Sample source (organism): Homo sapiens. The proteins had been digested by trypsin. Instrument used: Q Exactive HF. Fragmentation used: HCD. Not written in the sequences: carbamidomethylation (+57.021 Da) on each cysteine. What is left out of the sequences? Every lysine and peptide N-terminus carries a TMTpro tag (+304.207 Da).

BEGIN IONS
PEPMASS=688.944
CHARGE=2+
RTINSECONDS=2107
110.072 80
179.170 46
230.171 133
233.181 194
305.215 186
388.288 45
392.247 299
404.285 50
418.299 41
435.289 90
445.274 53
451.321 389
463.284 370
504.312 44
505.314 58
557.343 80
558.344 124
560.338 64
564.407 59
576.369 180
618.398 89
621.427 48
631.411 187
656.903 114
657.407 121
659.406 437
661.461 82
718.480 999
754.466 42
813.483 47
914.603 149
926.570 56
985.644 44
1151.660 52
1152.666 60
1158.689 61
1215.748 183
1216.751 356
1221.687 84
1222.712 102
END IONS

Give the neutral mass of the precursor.
Using (m/z − 1.00728) × 2, the mass is 1375.873 Da.

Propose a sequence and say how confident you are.
SAPVPGIK
Confidence: 99%
Not ruled out: n/a

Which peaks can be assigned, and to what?
intact tag	305.215
b1	392.247
a2	435.289
b2-H2O	445.274
y1	451.321
b2	463.284
b3	560.338
y2	564.407
y3	621.427
a4	631.411
b4	659.406
y4	718.480
b6	813.483
y6	914.603
b7	926.570
y7	985.644